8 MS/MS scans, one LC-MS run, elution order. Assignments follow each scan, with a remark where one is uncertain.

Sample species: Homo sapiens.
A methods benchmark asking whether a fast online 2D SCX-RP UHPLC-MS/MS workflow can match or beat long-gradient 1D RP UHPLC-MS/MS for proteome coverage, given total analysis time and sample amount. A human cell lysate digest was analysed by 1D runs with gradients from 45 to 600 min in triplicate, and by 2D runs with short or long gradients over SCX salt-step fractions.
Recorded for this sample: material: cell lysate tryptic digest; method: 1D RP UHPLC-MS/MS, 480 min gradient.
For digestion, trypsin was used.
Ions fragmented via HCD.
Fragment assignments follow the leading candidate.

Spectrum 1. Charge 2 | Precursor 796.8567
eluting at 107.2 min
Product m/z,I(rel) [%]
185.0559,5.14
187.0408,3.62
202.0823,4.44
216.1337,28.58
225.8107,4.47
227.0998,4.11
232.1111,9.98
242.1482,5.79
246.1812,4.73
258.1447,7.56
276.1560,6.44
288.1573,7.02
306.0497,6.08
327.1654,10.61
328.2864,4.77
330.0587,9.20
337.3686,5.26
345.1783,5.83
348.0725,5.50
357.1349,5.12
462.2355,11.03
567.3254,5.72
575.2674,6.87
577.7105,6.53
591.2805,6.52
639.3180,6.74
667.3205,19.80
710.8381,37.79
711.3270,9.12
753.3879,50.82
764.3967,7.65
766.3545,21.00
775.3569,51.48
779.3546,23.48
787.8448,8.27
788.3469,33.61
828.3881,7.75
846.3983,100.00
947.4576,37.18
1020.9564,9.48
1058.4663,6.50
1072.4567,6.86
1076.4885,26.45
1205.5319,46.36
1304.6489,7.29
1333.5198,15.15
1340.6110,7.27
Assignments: 276.1560 = y2, 462.2355 = y3, 591.2805 = y4, 846.3983 = y7, 947.4576 = y8, 1076.4885 = y9, 1205.5319 = y10, 667.3205 = y11^2, 710.8381 = y12^2, 258.1447 = y2-H2O, 828.3881 = y7-H2O, 1058.4663 = y9-H2O, 787.8448 = p-H2O^2, 788.3469 = p-NH3^2, 216.1337 = int(SK), 327.1654 = int(SKE-H2O), 345.1783 = int(SKE)
Sequence: [Carbamyl]-ESKEETPGTEWEK, probability 99%

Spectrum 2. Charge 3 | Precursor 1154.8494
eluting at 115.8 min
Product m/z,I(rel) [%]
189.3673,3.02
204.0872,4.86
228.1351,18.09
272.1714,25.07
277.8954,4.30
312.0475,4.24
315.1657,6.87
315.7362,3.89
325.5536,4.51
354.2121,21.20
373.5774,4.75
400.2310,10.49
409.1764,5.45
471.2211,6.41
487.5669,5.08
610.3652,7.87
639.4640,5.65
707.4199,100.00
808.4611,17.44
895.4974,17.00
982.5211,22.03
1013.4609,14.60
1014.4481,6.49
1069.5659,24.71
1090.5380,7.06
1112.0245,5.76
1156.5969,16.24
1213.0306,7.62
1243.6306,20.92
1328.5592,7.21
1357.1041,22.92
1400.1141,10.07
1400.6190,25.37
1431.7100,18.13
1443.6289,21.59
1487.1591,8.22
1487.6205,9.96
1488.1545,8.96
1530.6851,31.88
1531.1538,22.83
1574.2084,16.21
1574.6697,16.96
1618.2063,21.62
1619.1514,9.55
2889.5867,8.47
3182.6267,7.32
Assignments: 272.1714 = y2, 400.2310 = y3, 610.3652 = y5, 707.4199 = y6, 354.2121 = y6^2, 808.4611 = y7, 895.4974 = y8, 982.5211 = y9, 1069.5659 = y10, 1156.5969 = y11, 1243.6306 = y12, 1431.7100 = y14, 1112.0245 = y20^2, 1213.0306 = y22^2, 1357.1041 = y25^2, 1400.6190 = y26^2, 1487.6205 = y28^2, 1531.1538 = y29^2, 1574.6697 = y30^2, 1618.2063 = y31^2, 228.1351 = b2, 315.1657 = b3, 471.2211 = b5-H2O
Sequence: LNSSSSSSSNSSN[Deamidated]EREDFDSTSSSSSTPPLQPR, probability 85% / LNSSSSSSSNSSNEREDFDSTSSSSSTPPLQPR as its M+1 isotope, probability 10%

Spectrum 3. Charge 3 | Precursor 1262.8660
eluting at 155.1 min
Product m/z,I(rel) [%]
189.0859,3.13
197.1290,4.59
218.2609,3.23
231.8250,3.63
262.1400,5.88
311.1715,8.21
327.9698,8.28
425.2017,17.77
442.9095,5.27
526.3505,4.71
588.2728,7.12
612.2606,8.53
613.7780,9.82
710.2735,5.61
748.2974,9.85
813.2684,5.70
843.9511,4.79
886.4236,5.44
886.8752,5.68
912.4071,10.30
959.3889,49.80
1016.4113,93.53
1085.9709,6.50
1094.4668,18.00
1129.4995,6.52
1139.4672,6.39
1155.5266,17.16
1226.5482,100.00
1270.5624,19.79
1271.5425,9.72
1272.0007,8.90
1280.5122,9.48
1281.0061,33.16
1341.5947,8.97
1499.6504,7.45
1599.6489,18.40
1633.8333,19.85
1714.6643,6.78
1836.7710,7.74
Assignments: 262.1400 = y2, 425.2017 = y3, 588.2728 = y4, 748.2974 = y5, 959.3889 = y7, 1016.4113 = y8, 1129.4995 = y9, 1226.5482 = y10, 613.7780 = y10^2, 1341.5947 = y11, 1599.6489 = y13, 197.1290 = b2, 311.1715 = b3, 612.2606 = b6, 912.4071 = b9, 1155.5266 = b12, 1270.5624 = b13, 1499.6504 = b15, 1280.5122 = b25^2, 1272.0007 = b25-NH3^2, 1281.0061 = b25^2 isotope
Sequence: PVNGEDKGDSGVDTQNSEGNADEEDPLGPNC[Carbamidomethyl]YYDK as its M+1 isotope, probability 40% / PVNGEDKGDSGVDTQNSEGN[Deamidated]ADEEDPLGPNC[Carbamidomethyl]YYDK, probability 20% / PVNGEDKGDSGVDTQN[Deamidated]SEGNADEEDPLGPNC[Carbamidomethyl]YYDK, probability 20% / PVNGEDKGDSGVDTQ[Deamidated]NSEGNADEEDPLGPNC[Carbamidomethyl]YYDK, probability 5%

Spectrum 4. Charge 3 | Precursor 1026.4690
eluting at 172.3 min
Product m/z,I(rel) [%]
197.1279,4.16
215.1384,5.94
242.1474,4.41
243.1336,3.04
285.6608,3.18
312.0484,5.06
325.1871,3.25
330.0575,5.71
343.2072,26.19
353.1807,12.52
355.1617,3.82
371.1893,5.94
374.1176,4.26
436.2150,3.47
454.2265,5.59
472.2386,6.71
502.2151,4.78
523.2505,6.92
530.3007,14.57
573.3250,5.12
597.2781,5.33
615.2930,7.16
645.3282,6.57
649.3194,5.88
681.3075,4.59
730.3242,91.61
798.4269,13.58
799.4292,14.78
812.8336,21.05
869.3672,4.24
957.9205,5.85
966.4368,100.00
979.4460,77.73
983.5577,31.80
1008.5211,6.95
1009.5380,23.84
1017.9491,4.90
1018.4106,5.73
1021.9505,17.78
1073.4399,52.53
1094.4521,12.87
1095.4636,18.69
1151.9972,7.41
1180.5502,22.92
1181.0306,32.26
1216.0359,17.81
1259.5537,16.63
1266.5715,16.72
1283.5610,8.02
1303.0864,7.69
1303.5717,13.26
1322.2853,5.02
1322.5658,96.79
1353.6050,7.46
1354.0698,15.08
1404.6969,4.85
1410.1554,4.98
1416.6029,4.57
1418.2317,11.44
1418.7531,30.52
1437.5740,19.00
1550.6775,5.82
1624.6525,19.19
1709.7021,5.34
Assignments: 530.3007 = y4, 645.3282 = y5, 1283.5610 = y10, 1624.6525 = y13, 812.8336 = y13^2, 966.4368 = y16^2, 1095.4636 = y18^2, 1180.5502 = y20^2, 1216.0359 = y21^2, 1259.5537 = y22^2, 1303.0864 = y23^2, 1353.6050 = y24^2, 243.1336 = b2, 371.1893 = b3, 472.2386 = b4, 957.9205 = y16-NH3^2, 1021.9505 = y17-H2O^2, 353.1807 = b3-H2O, 454.2265 = b4-H2O, 1322.5658 = b24-NH3^2, 215.1384 = a2, 242.1474 = int(LQ), 374.1176 = int(EED), 649.3194 = int(PPLPED)
Sequence: ELQTSSAGLEEPPLPEDHQEEDDNLQR as its M+1 isotope, probability 90%

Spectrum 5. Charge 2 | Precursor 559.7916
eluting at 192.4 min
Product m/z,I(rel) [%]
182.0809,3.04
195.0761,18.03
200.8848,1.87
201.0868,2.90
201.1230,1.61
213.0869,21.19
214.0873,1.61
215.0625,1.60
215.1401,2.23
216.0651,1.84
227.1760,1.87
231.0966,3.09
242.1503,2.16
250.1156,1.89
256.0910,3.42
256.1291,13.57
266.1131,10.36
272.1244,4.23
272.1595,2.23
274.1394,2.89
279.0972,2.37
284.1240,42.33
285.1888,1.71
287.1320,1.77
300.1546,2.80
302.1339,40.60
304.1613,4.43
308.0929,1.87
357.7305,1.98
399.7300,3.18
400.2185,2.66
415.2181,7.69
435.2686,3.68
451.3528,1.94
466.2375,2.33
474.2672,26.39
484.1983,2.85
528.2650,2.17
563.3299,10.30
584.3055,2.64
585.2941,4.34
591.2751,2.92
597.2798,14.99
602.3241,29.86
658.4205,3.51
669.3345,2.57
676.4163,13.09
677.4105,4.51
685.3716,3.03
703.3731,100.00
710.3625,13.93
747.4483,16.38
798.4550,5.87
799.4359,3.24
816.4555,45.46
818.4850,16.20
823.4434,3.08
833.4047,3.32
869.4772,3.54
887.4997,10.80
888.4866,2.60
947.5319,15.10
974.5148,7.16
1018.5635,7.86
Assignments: 304.1613 = y2, 474.2672 = y4, 602.3241 = y5, 703.3731 = y6, 816.4555 = y7, 887.4997 = y8, 287.1320 = y2-NH3, 400.2185 = y3-NH3, 585.2941 = y5-NH3, 799.4359 = y7-NH3, 399.7300 = y7-H2O^2, 869.4772 = y8-H2O, 215.1401 = int(LT), 272.1595 = int(SAL), 300.1546 = int(GLE)
Sequence: [Carbamyl]-TSALTQGLER, probability 99%

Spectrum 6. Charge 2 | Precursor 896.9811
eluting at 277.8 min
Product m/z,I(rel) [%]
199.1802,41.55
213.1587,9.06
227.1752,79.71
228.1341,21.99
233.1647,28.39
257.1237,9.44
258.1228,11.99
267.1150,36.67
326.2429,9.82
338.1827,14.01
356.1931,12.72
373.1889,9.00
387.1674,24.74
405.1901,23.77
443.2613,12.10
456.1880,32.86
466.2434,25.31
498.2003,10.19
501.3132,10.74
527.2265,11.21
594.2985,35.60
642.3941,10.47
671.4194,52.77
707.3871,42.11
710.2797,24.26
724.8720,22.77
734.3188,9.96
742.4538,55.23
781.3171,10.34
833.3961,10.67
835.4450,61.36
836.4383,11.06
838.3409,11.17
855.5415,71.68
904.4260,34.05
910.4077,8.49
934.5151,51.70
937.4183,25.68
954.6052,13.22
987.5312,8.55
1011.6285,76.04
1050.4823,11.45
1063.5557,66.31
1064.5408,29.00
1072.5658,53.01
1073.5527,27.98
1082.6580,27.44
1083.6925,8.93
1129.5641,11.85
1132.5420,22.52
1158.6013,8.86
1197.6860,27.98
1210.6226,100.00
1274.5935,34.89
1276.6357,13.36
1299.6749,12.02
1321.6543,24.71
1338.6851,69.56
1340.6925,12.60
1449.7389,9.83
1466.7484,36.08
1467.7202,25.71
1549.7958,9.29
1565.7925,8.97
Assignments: 338.1827 = y2, 466.2434 = y3, 594.2985 = y4, 707.3871 = y5, 835.4450 = y6, 934.5151 = y7, 1063.5557 = y8, 1210.6226 = y9, 1338.6851 = y10, 1467.7202 = y11, 227.1752 = b2, 326.2429 = b3, 1321.6543 = y10-NH3, 1449.7389 = y11-H2O, 199.1802 = a2
Sequence: ILVQ[Deamidated]QFEVQLQQYR, probability 50% / ILVQQFEVQLQQYR as its M+1 isotope, probability 45%

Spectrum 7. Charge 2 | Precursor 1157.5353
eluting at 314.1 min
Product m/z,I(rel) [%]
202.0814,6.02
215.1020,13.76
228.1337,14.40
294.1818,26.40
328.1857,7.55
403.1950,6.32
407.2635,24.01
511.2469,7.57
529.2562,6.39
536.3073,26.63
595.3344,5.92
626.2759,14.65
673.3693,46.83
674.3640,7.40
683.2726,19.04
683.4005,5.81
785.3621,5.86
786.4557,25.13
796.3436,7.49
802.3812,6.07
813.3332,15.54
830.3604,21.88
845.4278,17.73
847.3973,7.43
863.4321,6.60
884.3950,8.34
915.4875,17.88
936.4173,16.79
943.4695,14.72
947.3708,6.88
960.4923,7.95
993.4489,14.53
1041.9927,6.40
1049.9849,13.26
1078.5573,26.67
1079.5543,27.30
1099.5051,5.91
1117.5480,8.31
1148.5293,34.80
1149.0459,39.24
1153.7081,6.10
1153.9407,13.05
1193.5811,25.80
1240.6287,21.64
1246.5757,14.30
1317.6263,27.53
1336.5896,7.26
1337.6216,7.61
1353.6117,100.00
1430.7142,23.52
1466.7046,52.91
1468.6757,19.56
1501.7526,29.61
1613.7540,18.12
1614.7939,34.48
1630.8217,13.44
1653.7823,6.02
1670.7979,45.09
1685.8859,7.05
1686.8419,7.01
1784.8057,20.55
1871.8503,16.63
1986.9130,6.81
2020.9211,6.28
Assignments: 294.1818 = y2, 407.2635 = y3, 536.3073 = y4, 673.3693 = y5, 786.4557 = y6, 915.4875 = y7, 1078.5573 = y8, 1193.5811 = y9, 1353.6117 = y10, 1466.7046 = y11, 1613.7540 = y12, 1670.7979 = y13, 1784.8057 = y14, 1871.8503 = y15, 936.4173 = y15^2, 993.4489 = y16^2, 1049.9849 = y17^2, 215.1020 = b2, 328.1857 = b3, 529.2562 = b5, 847.3973 = b8, 960.4923 = b9, 1336.5896 = y10-NH3, 1653.7823 = y13-NH3, 884.3950 = y14-NH3^2, 511.2469 = b5-H2O, 626.2759 = b6-NH3, 830.3604 = b8-NH3, 943.4695 = b9-NH3, 1148.5293 = p-NH3^2, 202.0814 = int(NS), 228.1337 = int(LN), 1079.5543 = y8 isotope
Sequence: VDLNSNGFIC[Carbamidomethyl]DYELHELFK as its M+1 isotope, probability 90%

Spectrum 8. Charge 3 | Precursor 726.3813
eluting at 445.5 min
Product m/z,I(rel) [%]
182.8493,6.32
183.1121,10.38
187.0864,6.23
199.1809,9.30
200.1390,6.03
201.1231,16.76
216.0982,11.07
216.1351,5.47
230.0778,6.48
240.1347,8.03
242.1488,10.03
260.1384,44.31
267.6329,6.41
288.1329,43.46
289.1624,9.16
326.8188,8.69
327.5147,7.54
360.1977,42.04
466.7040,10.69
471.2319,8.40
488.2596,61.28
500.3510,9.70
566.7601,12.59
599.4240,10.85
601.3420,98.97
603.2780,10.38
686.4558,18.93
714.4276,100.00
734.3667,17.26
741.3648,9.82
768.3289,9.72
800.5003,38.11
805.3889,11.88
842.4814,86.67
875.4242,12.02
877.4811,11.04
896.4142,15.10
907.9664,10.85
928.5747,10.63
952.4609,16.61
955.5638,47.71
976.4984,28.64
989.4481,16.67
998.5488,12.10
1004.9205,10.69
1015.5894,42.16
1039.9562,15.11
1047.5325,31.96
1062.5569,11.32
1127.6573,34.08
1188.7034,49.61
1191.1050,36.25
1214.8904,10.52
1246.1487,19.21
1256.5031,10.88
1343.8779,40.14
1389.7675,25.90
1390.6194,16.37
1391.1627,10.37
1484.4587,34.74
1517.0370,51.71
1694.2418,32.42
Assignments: 289.1624 = y2, 360.1977 = y3, 488.2596 = y4, 601.3420 = y5, 714.4276 = y6, 842.4814 = y7, 955.5638 = y8, 1127.6573 = y10, 288.1329 = b2, 471.2319 = y4-NH3, 260.1384 = a2, 183.1121 = int(VT-H2O), 201.1231 = int(VT), 242.1488 = int(LQ)
Sequence: TWWN[Deamidated]QFSVTALQLLQANR, probability 40% / TWWNQFSVTALQLLQANR as its M+1 isotope, probability 35% / TWWNQ[Deamidated]FSVTALQLLQANR, probability 20%